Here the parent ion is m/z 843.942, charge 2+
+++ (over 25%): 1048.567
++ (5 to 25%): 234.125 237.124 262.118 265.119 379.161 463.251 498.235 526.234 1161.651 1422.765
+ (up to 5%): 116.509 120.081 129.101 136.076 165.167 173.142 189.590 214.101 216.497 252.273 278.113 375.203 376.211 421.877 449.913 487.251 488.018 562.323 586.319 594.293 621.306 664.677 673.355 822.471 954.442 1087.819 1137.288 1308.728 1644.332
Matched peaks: {"463.251": "y4", "562.323": "y5", "822.471": "y7", "1048.567": "y9", "1161.651": "y10", "1308.728": "y11", "1422.765": "y12", "265.119": "b2", "379.161": "b3", "526.234": "b4", "129.101": "y1-18", "621.306": "b5-18", "237.124": "a2", "498.235": "a4", "234.125": "NF-28 internal", "262.118": "NF internal", "278.113": "YN internal", "375.203": "NFL internal", "673.355": "PEFLVS internal", "120.081": "immonium F", "136.076": "immonium Y"}
Top hit: TYNFLPEFLVSTQK
Estimated confidence: almost certain, 99%
Explained intensity: 84%
Backbone bonds with an ion: 7 of 13
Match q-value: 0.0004
Taxon: Homo sapiens
Measured neutral mass: 1685.869 Da
Order not fixed by the main ion series: T1-Y2, P6-E7, F8-L9, S11-K14

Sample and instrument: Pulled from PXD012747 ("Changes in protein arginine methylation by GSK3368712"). The specimen is from Homo sapiens. Digest: trypsin. Which fragmentation method? HCD.